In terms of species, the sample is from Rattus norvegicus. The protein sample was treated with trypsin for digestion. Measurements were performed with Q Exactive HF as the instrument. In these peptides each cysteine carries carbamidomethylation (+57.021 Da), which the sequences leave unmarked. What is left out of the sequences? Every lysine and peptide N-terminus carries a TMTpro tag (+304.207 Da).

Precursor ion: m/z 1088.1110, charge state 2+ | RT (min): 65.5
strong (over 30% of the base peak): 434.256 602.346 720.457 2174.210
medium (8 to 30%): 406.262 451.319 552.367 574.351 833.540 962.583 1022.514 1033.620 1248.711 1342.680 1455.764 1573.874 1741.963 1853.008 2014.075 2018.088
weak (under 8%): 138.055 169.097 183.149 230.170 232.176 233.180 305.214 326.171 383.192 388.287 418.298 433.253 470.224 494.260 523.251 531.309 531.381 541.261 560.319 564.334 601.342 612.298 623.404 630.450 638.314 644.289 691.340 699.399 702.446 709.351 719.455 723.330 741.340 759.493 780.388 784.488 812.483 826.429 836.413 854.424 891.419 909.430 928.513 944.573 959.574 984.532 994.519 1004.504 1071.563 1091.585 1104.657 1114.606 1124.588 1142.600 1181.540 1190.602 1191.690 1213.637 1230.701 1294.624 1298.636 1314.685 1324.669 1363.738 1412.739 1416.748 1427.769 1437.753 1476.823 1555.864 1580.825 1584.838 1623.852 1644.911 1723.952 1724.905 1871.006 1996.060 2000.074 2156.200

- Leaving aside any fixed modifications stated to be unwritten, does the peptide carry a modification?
  Yes, this peptide carries deamidation on N6.

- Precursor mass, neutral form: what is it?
  Subtract 1.00728 from the m/z and multiply the result by 2: 2174.207 Da.

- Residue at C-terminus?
  Lysine, i.e. K.

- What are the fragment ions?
  169.097 = int. PA; 305.214 = intact tag; 326.171 = int. PLN(deam); 383.192 = int. PLN(deam)G; 406.262 = a(1); 434.256 = b(1); 451.319 = y(1); 470.224 = int. PLN(deam)GS; 494.260 = int. PAPLN(deam); 531.309 = b(2); 541.261 = int. PLN(deam)GSA; 552.367 = y(2); 574.351 = a(3); 602.346 = b(3); 623.404 = y(3); 699.399 = b(4); 702.446 = y(4)-H2O; 720.457 = y(4); 784.488 = a(5); 812.483 = b(5); 833.540 = y(5); 944.573 = y(6)-H2O; 962.583 = y(6); 984.532 = b(7); 1033.620 = y(7); 1071.563 = b(8); 1104.657 = y(8); 1114.606 = a(9); 1124.588 = b(9)-H2O; 1142.600 = b(9); 1191.690 = y(9); 1213.637 = b(10); 1230.701 = y(10)-H2O; 1248.711 = y(10); 1314.685 = a(11); 1324.669 = b(11)-H2O; 1342.680 = b(11); 1363.738 = y(11); 1427.769 = a(12); 1437.753 = b(12)-H2O; 1455.764 = b(12); 1476.823 = y(12); 1555.864 = y(13)-H2O; 1573.874 = y(13); 1623.852 = b(14); 1644.911 = y(14); 1723.952 = y(15)-H2O; 1724.905 = b(15); 1741.963 = y(15)

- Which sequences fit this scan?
  EPAPLN(deam)GSAAELPATK [99%]

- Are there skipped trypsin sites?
  No, none.

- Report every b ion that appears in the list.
  b1, b2, b3, b4, b5, b7, b8, b9, b10, b11, b12, b14 and b15.

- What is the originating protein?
  Paralemmin-1 (Palm, Q920Q0), residues 338 to 353.

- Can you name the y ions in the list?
  y1, y2, y3, y4, y5, y6, y7, y8, y9, y10, y11, y12, y13, y14 and y15.